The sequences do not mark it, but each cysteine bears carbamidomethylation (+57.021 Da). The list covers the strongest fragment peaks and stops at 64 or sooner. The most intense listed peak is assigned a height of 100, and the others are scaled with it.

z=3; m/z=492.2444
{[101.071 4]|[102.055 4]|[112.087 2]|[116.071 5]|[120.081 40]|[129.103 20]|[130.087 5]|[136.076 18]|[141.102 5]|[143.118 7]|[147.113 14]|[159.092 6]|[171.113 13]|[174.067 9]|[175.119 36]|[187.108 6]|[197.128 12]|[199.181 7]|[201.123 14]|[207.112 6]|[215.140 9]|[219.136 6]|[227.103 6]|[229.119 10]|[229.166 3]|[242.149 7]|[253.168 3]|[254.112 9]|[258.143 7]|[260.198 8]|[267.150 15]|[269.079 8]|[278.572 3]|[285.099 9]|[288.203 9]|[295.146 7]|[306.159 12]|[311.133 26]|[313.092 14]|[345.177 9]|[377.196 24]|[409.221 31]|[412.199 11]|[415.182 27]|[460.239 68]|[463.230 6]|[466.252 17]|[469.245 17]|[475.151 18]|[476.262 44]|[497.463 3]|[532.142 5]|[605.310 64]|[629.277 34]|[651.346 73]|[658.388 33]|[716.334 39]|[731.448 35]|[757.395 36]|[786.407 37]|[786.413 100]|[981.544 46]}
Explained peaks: 175.119: y1, 306.159: y2, 377.196: y3, 476.262: y4, 605.310: y5, 171.113: b2, 415.182: b4, 629.277: b6, 716.334: y6-NH3, 143.118: a2, 101.071: imm(Q), 102.055: imm(E), 112.087: imm(R-NH3)
Proposed sequence: VAEDVDLQEVAMR
How sure: confident, 99%
Next best: -
Theoretical neutral mass: 1473.7133 Da
Error: -1.3 ppm
Matched intensity: 26%
Bonds covered: 8 of 12
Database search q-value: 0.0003
Protein: AAA+ ATPase domain-containing protein (CHLRE_17g720050v5, A8J6C7)
Protein positions: 404-416
Protein's organism: Chlamydomonas reinhardtii
Precursor neutral mass: 1473.711 Da
Residues the ladder does not order: V1-A2, E3-D4, V5-D6, L7-Q8

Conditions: Taxonomy: Chlamydomonas reinhardtii. Sample details: material: cells, membrane-enriched pellet; treatment: UV-B; time: 16 h; medium: High Salt Medium. For digestion, trypsin was used. Mass spectrometer used: Q Exactive HF.